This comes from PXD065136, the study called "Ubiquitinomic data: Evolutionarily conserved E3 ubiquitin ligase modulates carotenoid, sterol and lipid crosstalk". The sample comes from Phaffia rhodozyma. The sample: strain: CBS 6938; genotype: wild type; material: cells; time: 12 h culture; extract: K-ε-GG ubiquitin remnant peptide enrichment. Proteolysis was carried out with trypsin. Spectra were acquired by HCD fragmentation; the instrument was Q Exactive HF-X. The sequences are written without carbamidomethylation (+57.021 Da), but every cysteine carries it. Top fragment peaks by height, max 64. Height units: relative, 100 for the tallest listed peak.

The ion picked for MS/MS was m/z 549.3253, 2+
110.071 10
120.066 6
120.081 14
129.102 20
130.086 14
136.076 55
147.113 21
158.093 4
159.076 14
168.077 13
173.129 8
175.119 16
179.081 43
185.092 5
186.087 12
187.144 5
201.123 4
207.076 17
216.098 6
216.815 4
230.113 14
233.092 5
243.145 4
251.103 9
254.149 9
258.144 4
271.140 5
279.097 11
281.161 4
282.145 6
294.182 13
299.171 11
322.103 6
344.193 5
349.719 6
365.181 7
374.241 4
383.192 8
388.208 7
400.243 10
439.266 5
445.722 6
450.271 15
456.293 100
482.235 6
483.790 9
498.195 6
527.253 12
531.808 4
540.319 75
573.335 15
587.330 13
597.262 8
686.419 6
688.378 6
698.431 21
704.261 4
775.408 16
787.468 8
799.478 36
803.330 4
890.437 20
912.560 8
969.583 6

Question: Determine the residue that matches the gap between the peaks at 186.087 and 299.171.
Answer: The interval measures 113.084 and matches leucine or isoleucine (L/I), residue mass 113.084.

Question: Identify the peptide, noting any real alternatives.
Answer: QGITK[+114.0429]PAIR
Match confidence: 0.99

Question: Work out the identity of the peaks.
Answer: 175.119 [y1 +R], 456.293 [y4 +PAI], 698.431 [y5 +K[+114.0429]], 349.719 [y5²⁺], 799.478 [y6 +T], 400.243 [y6²⁺], 912.560 [y7 +I], 969.583 [y8 +G], 186.087 [b2 +QG], 299.171 [b3 +I], 439.266 [y4-NH3], 168.077 [b2-H2O], 281.161 [b3-H2O], 282.145 [b3-NH3], 383.192 [b4-NH3], 158.093 [a2], 540.319 [p-H2O²⁺], 344.193 [internal-TK[+114.0429]]

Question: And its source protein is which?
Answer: Histone H4 (A0A0F7SLM7), residues 28 to 36.